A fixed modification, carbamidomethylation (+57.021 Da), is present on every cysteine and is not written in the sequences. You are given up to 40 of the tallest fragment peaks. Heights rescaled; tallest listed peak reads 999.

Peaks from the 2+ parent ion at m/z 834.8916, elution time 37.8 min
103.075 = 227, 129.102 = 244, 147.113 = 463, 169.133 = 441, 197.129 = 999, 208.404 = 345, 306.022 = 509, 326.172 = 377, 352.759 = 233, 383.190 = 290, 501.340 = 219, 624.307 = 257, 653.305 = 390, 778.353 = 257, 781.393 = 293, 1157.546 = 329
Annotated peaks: 147.11 y(1) +K, 653.31 y(5), 1157.55 y(10), 197.13 b(2) +(+26.02)-LG, 326.17 b(3) +E, 383.19 b(4) +G, 129.10 y(1)-H2O, 169.13 a(2)
Proposed peptide: (+26.02)-LGEGEGSMTKEEFTK (confidence 35%); else something else (confidence 65%)

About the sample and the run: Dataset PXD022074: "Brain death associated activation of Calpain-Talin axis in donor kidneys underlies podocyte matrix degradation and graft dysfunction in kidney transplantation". Taxon: Homo sapiens. Sample details: run type: fraction series; material: kidney cortex biopsy, pooled; fraction: gel slice 14. Peptides were generated by digestion with trypsin. MS/MS acquired on Q Exactive HF.